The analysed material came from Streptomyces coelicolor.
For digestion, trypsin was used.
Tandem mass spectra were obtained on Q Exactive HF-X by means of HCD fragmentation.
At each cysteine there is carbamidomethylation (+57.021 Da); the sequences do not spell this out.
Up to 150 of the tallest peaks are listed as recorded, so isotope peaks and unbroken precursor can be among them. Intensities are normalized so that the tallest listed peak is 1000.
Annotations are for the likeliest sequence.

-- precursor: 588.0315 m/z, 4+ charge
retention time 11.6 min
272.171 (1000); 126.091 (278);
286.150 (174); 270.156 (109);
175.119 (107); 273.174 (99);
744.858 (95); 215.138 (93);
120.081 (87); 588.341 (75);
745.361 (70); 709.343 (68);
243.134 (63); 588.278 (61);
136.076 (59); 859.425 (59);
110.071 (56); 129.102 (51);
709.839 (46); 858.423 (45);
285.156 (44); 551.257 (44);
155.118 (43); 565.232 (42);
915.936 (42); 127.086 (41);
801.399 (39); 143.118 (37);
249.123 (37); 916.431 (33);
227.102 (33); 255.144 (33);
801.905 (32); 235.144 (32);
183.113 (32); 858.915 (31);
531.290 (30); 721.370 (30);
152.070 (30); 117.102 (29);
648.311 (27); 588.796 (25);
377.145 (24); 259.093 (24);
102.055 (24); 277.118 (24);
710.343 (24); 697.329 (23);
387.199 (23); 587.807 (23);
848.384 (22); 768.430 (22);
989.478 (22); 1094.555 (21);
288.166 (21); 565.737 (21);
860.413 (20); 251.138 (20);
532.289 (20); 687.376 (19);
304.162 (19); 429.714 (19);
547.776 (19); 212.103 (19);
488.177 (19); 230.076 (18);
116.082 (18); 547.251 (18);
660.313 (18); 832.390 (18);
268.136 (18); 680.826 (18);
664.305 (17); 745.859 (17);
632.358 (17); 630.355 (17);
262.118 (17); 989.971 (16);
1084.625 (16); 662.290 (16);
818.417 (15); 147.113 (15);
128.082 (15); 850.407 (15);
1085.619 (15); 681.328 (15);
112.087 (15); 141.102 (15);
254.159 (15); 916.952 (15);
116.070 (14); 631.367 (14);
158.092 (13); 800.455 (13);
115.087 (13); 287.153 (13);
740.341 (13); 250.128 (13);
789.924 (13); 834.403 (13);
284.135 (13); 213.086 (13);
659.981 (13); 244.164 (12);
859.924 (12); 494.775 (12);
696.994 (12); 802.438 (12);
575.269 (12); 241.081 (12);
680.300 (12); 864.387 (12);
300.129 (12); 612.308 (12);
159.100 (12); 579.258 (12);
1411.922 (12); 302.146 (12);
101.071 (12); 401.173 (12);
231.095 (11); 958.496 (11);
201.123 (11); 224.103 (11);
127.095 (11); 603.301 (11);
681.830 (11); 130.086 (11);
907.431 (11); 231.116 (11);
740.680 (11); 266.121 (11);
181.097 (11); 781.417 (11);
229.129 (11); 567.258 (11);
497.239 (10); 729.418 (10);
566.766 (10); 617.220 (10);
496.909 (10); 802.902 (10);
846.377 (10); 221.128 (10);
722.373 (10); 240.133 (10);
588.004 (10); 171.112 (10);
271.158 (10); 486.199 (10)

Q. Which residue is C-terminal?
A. Arginine (R).

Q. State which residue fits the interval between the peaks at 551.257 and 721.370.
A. The distance between the peaks is 170.113, which fits the residue mass of lysine (K) with acetylation, 170.106.

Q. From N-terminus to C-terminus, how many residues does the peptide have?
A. Peptide length = 20 residues.

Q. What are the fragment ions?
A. {"175.119": "y1", "551.257": "y5", "721.370": "y6", "858.423": "y7", "429.714": "y7^2", "1094.555": "y9", "547.776": "y9^2", "612.308": "y10^2", "680.826": "y11^2", "709.343": "y12^2", "744.858": "y13^2", "496.909": "y13^3", "801.399": "y14^2", "915.936": "y16^2", "989.478": "y17^2", "659.981": "y17^3", "243.134": "b2", "158.092": "y1-NH3", "603.301": "y10-H2O^2", "850.407": "y15-NH3^2", "907.431": "y16-NH3^2", "215.138": "a2", "377.145": "FND internal", "102.055": "immonium E", "110.071": "immonium H", "112.087": "immonium R-NH3", "120.081": "immonium F", "126.091": "immonium K(ac)-NH3", "143.118": "immonium K(ac)", "127.095": "immonium K(ac)-NH3 M+1", "497.239": "y13^3 M+1", "660.313": "y17^3 M+1", "681.328": "y11^2 M+1", "681.830": "y11^2 M+2", "709.839": "y12^2 M+1", "710.343": "y12^2 M+2", "722.373": "y6 M+1", "745.361": "y13^2 M+1", "745.859": "y13^2 M+2", "801.905": "y14^2 M+1", "916.431": "y16^2 M+1", "989.971": "y17^2 M+1"}

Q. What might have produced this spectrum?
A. IEEFNDLAGHEHVHK(ac)GMTSR, high, 99%

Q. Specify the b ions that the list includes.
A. b2.

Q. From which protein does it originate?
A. Adenylosuccinate lyase (purB, Q8CK34), residues 89 to 108.